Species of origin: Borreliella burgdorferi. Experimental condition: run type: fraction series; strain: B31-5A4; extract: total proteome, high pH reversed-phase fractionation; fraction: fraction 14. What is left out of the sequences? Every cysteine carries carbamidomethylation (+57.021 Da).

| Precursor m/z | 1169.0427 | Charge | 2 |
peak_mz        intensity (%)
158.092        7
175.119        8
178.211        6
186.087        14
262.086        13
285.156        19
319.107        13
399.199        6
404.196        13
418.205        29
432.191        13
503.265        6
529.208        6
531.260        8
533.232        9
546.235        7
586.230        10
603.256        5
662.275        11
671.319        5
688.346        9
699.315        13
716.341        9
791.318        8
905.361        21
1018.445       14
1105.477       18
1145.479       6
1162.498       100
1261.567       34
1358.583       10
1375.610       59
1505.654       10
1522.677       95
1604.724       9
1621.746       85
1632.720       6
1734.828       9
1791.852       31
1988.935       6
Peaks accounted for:
158.092	a2
175.119	y1
186.087	b2
262.086	int(NM[Oxidation])
285.156	b3
319.107	int(NM[Oxidation]G)
399.199	b4
418.205	y3
432.191	int(AVNM[Oxidation])
529.208	b5-17
533.232	y4
546.235	b5
586.230	b6-17
603.256	b6
662.275	y5
688.346	a7
699.315	b7-17
716.341	b7
791.318	y6
905.361	y7
1018.445	y8
1105.477	y9
1145.479	y10-17
1162.498	y10
1261.567	y11
1358.583	y12-17
1375.610	y12
1505.654	y13-17
1522.677	y13
1604.724	y14-17
1621.746	y14
1734.828	y15
1791.852	y16
1988.935	y18-64
Proposed peptides:
1. NAVNM[Oxidation]GIVFNVGSLNEEDNER, probability 0.99
Mods: oxidation on M5
Precursor mass error: +0.2 ppm
Intensity explained: 94%
Bonds covered: 18 of 20
Stretches of unproven order: N1-A2, N19-E20